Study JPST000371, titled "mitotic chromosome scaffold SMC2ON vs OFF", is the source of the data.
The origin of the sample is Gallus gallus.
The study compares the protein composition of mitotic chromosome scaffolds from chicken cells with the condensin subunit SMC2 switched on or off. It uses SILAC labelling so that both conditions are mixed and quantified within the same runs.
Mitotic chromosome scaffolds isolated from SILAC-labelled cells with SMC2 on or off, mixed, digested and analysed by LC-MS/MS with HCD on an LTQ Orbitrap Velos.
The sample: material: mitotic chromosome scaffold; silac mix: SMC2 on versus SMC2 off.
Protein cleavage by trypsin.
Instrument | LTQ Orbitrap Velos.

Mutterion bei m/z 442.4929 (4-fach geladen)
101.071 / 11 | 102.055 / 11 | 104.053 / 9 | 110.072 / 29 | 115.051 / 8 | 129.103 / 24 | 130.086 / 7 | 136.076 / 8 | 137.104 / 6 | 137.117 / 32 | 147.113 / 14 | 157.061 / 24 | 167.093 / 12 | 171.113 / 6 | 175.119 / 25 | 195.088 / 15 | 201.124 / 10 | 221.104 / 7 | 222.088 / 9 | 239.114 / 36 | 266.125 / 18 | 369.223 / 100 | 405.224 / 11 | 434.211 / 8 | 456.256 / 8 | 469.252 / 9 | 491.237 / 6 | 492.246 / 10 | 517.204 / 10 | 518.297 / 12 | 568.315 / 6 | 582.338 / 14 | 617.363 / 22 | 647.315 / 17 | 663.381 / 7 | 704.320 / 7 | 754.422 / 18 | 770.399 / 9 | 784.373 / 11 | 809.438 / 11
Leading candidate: no peptide assigned
Measured neutral mass: 1765.942 Da